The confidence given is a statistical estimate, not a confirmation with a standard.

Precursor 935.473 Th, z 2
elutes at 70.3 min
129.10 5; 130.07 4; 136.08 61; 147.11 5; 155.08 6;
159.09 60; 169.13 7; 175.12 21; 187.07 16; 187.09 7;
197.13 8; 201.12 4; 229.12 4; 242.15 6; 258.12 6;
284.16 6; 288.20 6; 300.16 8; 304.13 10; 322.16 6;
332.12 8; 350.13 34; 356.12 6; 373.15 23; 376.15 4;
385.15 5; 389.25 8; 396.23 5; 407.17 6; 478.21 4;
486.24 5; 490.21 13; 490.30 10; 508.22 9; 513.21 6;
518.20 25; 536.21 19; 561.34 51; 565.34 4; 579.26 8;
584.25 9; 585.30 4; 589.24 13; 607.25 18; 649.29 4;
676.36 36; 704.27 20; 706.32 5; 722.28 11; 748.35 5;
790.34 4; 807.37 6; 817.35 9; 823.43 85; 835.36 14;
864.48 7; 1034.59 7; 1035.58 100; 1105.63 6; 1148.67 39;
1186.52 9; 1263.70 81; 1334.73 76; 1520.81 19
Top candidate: EGYWADLVLFDATTIR - 99%
PTMs: none | Calculated monoisotopic mass: 1868.9309 Da | Bond coverage: 13 of 15 | Observed mass: 1868.931 Da
Fragment assignments:
- 1035.58: y9
- 823.43: y7
- 1263.70: y11
- 1334.73: y12
- 136.08: imm(Y)
- 159.09: imm(W)
- 561.34: y5
- 1148.67: y10
- 676.36: y6
- 350.13: b3
- 518.20: b4-18
- 373.15: internal WAD
- 175.12: y1
- 704.27: b6-18
- 536.21: b4
- 1520.81: y13
- 607.25: b5
- 187.07: b2
- 835.36: b7
- 589.24: b5-18
- 722.28: b6
- 490.30: y4
- 508.22: a4
- 817.35: b7-18
- 579.26: a5
- 300.16: internal ADL
- 389.25: y3
- 332.12: b3-18
- 258.12: internal WA
- 407.17: internal GYW
- 807.37: a7
- 288.20: y2
- 486.24: internal WADL
- 478.21: internal GYWA
- 229.12: internal DL
- 201.12: internal DL-28

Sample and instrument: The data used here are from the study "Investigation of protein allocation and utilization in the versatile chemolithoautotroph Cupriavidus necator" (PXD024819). The material is from Cupriavidus necator H16. Sample details: strain: H16 (DSM 428); genome: GCA_000009285.2; material: whole cells; setting: chemostat steady state; medium: minimal medium, ammonium limitation (fructose carbon source); dilution rate: 0.25 per hour. The digesting enzyme was trypsin. Precursors were fragmented using HCD; instrument: Q Exactive HF.